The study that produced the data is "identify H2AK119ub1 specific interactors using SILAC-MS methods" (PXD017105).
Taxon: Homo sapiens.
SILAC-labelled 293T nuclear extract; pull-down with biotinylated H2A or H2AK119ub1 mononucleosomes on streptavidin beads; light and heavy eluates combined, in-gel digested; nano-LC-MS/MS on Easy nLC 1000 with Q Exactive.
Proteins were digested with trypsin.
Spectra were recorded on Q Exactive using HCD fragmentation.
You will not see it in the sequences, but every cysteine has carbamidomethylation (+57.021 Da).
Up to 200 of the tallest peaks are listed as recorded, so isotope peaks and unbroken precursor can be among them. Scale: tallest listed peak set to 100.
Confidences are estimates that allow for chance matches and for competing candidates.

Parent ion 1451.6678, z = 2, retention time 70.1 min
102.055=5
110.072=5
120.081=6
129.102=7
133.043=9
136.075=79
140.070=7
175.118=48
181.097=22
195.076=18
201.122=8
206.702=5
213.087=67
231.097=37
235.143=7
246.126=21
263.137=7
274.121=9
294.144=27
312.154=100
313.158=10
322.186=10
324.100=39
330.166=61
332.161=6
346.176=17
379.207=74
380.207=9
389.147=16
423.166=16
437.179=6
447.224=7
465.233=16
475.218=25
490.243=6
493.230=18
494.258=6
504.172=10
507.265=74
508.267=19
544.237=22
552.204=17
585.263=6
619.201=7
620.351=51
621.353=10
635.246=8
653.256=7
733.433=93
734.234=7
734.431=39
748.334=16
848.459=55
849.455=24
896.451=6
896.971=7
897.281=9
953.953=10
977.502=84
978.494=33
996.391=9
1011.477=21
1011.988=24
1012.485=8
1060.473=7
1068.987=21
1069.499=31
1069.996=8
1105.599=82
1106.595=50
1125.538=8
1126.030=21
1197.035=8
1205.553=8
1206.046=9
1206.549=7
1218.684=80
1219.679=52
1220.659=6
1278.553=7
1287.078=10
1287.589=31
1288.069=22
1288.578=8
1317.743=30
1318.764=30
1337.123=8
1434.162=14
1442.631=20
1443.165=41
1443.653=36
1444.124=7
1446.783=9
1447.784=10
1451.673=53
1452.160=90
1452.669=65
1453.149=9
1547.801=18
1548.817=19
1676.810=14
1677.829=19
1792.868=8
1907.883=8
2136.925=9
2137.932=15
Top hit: ETVYCLN[Deamidated]DDDETEVLKEDIIQGFR
Assignment confidence: 98%
PTMs: deamidation on N7
Intensity explained: 68%
Cleavages seen: 20 of 23
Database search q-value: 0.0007
From protein: X-ray repair cross-complementing protein 5 (XRCC5, P13010)
Protein positions: 292-315
Order not shown by the fragments: E1-T2, D10-T12
Assigned peaks: 102.06 = a1, 120.08 = imm. F, 133.04 = imm. C(cam), 136.08 = imm. Y, 175.12 = y1, 201.12 = internal TV, 213.09 = b2-18, 231.10 = b2, 235.14 = internal VY-28, 246.13 = internal CL-28, 263.14 = internal VY, 274.12 = internal CL, 312.15 = b3-18, 313.16 = b3-18 M+1, 322.19 = y2, 324.10 = internal YC, 330.17 = b3, 379.21 = y3, 389.15 = internal CLN[Deamidated], 423.17 = internal VYC, 465.23 = a4, 475.22 = b4-18, 490.24 = y4-17, 493.23 = b4, 504.17 = internal CLN[Deamidated]D, 507.27 = y4, 508.27 = y4 M+1, 620.35 = y5, 621.35 = y5 M+1, 635.25 = b5-18, 653.26 = b5, 733.43 = y6, 734.43 = y6 M+1, 748.33 = b6-18, 848.46 = y7, 849.46 = y7 M+1, 896.45 = y15^2, 953.95 = y16^2, 977.50 = y8, 996.39 = b8, 1011.48 = y17^2, 1011.99 = y17^2 M+1, 1012.49 = y17^2 M+2, 1060.47 = y18-17^2, 1068.99 = y18^2, 1105.60 = y9, 1106.60 = y9 M+1, 1125.54 = y19^2, 1126.03 = y19^2 M+1, 1197.04 = y20-17^2, 1205.55 = y20^2, 1206.05 = y20^2 M+1, 1206.55 = y20^2 M+2, 1218.68 = y10, 1219.68 = y10 M+1, 1278.55 = y21-17^2, 1287.08 = y21^2, 1317.74 = y11, 1443.17 = precursor-17^2, 1446.78 = y12, 1447.78 = y12 M+1